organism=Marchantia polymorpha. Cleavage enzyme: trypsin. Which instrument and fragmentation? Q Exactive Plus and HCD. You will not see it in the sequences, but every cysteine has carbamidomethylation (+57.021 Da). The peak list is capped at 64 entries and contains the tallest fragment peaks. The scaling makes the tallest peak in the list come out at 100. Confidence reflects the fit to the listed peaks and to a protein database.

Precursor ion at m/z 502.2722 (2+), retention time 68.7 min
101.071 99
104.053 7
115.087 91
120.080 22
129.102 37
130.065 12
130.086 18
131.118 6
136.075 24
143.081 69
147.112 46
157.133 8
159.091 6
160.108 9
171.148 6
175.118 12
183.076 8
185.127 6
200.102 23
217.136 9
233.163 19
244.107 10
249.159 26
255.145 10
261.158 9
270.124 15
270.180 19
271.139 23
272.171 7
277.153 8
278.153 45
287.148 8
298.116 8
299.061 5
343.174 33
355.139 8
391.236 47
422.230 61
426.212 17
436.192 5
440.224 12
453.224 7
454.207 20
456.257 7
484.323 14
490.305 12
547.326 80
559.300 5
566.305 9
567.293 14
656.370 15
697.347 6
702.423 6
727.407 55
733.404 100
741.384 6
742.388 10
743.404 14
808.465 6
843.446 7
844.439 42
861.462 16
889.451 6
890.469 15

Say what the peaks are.
147.112: y1 +K, 278.153: y2 +M, 391.236: y3 +L, 490.305: y4 +V, 547.326: y5 +G, 733.404: y6 +W, 861.462: y7 +Q, 143.081: b2 +AA, 271.139: b3 +Q, 129.102: y1-H2O, 130.086: y1-NH3, 844.439: y7-NH3, 115.087: a2, 200.102: internal AQ, 244.107: internal WG, 270.180: internal GVL, 343.174: internal WGV, 456.257: internal WGVL, 101.071: imm Q, 104.053: imm M, 159.091: imm W

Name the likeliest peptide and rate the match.
AAQWGVLMK
Match probability: 99%